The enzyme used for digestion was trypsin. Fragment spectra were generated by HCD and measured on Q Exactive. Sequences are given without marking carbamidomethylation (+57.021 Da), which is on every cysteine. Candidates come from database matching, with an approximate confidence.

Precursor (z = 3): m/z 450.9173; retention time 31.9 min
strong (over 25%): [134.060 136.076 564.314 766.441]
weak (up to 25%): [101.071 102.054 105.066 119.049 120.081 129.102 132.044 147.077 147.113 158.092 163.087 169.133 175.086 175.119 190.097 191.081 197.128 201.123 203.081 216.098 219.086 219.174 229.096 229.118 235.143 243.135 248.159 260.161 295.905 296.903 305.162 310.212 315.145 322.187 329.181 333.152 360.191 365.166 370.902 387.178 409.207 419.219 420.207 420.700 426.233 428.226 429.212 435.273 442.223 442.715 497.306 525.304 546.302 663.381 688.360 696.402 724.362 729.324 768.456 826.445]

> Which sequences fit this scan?
SQLPVYVELFR
Est. probability: 99%

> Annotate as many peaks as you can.
Imm-Q = 101.071, Imm-E = 102.054, Imm-F = 120.081, Imm-Y = 136.076, y1-NH3+ = 158.092, y1+ = 175.119, b2+ = 216.098, y2-NH3+ = 305.162, LPV internal = 310.212, y2+ = 322.187, b3+ = 329.181, PVY internal = 360.191, b4-NH3+ = 409.207, b4+ = 426.233, y3+ = 435.273, a5+ = 497.306, b5+ = 525.304, y4-H2O+ = 546.302, y4+ = 564.314, y5+ = 663.381, b6+ = 688.360, y6+ = 826.445

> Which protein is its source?
Glycerophosphodiester phosphodiesterase GDPDL1 (GDPDL1, Q7Y208, Arabidopsis thaliana), residues 616 to 626 (shared; other genes: 5).

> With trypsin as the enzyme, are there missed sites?
Zero missed sites.

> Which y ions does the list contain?
y1, y2, y3, y4, y5 and y6.